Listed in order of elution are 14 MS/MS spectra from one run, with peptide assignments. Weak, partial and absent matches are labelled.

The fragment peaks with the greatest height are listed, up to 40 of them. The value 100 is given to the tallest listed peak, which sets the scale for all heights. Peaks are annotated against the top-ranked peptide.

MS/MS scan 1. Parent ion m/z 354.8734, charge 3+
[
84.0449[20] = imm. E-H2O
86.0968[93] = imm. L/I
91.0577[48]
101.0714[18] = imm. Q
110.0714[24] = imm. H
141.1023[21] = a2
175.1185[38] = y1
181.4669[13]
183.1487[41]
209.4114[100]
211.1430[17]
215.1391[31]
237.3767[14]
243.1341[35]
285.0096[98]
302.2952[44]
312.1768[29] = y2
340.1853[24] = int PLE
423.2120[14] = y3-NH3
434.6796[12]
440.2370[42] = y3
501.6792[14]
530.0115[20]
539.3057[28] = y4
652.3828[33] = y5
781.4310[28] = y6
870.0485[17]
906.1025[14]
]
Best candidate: APLELVQHR
Estimated confidence: confident
Alternatives: none in contention

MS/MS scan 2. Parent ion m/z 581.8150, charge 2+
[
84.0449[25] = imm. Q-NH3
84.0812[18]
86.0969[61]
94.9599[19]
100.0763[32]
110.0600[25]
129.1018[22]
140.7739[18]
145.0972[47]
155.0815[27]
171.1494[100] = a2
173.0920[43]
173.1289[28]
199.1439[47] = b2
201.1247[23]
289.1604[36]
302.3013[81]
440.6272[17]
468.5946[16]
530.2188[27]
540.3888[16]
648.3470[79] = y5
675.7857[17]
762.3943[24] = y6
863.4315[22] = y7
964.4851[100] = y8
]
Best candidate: VVTTNPQTFR
Estimated confidence: probable
Alternatives: none in contention

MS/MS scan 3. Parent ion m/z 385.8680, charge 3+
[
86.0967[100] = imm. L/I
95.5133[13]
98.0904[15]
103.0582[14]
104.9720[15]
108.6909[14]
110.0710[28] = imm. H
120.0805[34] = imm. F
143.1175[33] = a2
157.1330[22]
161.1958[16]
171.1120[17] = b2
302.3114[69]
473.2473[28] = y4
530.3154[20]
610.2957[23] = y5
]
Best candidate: VALFDHSPNR
Estimated confidence: possible
Alternatives: none in contention

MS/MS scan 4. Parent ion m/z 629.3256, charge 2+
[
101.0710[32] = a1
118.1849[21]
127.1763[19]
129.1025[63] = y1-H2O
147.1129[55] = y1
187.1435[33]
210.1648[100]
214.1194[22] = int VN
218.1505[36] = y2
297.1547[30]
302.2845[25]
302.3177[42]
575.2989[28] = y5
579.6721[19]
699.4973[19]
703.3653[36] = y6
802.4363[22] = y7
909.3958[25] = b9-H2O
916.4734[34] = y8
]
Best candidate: QGGVNVQEDIAK
Estimated confidence: confident
Alternatives: none in contention

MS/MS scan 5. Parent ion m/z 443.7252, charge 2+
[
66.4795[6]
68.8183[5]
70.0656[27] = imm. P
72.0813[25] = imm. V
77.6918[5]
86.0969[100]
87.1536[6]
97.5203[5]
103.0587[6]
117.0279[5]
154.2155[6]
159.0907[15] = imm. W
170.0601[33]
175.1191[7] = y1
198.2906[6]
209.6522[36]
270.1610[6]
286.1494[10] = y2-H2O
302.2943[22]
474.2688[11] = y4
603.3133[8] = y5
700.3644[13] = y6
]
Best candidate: WPEAVER
Estimated confidence: probable
Alternatives: none in contention

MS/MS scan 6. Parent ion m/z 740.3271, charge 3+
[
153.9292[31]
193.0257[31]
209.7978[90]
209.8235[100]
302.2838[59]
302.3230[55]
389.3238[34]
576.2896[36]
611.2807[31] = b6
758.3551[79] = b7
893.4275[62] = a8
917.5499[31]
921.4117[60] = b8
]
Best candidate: RPEGGNFYPEDM[Oxidation]TTGEFQK
Estimated confidence: possible
Alternatives: none in contention

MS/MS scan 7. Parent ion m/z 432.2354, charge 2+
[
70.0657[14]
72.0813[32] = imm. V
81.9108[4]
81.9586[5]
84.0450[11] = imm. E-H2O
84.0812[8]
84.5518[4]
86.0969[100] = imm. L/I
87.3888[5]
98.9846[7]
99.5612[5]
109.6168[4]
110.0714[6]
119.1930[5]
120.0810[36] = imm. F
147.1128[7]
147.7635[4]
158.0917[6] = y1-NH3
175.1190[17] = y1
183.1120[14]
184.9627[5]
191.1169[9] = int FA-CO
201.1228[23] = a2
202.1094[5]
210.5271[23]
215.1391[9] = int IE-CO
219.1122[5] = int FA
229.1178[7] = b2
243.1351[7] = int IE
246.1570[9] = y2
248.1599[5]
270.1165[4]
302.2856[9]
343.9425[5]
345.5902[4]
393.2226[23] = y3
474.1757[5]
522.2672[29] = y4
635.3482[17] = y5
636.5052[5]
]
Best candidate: EVIEFAR
Estimated confidence: probable
Alternatives: none in contention

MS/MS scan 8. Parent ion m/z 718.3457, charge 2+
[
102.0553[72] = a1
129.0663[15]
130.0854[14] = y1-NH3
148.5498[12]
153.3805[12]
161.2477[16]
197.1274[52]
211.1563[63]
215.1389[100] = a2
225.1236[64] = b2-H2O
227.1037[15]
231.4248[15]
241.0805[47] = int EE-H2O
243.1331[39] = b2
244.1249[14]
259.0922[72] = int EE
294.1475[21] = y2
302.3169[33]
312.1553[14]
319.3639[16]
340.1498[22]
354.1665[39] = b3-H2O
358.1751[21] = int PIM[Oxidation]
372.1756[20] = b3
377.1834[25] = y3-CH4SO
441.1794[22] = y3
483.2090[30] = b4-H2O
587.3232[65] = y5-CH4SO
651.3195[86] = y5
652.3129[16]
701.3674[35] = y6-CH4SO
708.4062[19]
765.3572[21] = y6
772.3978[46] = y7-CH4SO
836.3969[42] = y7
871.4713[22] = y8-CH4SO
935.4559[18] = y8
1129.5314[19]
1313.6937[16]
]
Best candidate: ELEEVANPIM[Oxidation]M[Oxidation]K
Estimated confidence: confident
Alternatives: none in contention

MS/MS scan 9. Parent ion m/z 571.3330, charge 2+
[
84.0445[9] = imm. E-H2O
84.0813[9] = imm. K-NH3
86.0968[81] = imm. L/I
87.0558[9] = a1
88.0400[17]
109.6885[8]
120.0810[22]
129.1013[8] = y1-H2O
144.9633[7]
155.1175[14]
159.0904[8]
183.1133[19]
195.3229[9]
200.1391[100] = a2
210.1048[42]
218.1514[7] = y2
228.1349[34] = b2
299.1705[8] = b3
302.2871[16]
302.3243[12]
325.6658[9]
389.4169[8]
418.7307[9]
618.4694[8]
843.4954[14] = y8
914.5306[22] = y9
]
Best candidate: NLAGLNLVEAK
Estimated confidence: likely
Alternatives: none in contention

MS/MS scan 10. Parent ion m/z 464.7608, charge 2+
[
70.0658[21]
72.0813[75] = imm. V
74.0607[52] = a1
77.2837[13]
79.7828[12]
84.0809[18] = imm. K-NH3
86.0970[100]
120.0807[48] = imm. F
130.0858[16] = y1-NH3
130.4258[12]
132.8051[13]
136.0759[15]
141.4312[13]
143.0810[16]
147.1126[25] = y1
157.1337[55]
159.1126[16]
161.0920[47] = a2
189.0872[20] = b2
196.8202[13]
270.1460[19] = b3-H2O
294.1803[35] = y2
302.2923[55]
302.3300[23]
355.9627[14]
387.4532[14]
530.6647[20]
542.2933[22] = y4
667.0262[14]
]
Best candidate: TSVVTFFK
Estimated confidence: likely
Alternatives: none in contention

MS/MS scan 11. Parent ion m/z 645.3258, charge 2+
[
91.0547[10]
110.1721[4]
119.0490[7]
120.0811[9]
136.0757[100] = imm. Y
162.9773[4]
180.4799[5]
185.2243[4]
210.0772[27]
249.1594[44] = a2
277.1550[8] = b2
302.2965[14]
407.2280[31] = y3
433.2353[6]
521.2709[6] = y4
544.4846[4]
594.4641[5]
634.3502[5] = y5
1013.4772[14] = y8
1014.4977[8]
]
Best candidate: YLDTYLNPYK
Estimated confidence: probable
Alternatives: none in contention

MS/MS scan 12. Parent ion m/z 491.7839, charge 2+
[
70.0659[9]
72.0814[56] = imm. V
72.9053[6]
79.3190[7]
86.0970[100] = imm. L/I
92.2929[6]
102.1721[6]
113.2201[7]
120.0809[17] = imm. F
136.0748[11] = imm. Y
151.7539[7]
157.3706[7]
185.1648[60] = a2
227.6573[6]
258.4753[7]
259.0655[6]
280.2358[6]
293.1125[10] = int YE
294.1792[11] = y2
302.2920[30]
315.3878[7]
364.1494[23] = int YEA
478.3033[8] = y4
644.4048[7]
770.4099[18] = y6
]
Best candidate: VIYEALFK
Estimated confidence: possible
Alternatives: none in contention

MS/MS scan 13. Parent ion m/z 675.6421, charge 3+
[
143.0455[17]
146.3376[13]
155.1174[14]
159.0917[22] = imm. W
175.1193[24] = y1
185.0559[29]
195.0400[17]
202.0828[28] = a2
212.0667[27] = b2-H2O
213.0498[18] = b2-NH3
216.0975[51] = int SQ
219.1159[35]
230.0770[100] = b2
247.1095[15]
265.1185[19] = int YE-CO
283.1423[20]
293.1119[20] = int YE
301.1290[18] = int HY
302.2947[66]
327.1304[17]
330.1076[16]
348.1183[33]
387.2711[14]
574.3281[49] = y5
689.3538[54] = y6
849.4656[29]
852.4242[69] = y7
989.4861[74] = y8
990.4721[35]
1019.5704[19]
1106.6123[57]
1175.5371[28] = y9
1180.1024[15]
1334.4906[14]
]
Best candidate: DNYESQLWHYDALTNR
Estimated confidence: probable
Alternatives: none in contention

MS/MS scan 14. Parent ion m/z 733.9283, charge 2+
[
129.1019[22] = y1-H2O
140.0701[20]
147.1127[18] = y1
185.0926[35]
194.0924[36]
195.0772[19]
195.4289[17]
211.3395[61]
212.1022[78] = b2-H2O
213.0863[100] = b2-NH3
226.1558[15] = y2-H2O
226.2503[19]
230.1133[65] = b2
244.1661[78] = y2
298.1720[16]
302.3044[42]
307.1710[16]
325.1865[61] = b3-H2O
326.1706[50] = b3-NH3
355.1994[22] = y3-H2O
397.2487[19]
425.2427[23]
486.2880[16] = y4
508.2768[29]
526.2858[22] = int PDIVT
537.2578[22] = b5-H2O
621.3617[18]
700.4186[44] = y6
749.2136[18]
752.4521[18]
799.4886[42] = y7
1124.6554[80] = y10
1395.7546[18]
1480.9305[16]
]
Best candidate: QTLPDIVTILEPK
Estimated confidence: confident
Alternatives: none in contention

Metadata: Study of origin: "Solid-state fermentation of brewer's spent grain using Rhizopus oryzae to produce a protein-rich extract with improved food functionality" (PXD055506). The study's record names Hordeum vulgare and Rhizopus arrhizus. Brewer's spent grain, a brewing side stream, was fermented in solid state with the edible fungus Rhizopus oryzae to make a protein-rich extract for food use. Proteomics characterised the protein composition of raw and fermented spent grain and of protein extracts made from fermented and non-fermented grain, including different fermentation times. Conditions of this sample: treatment: solid-state fermentation with Rhizopus oryzae; material: brewer's spent grain. Cleaved with trypsin. Acquisition details: instrument Q Exactive HF, fragmentation HCD.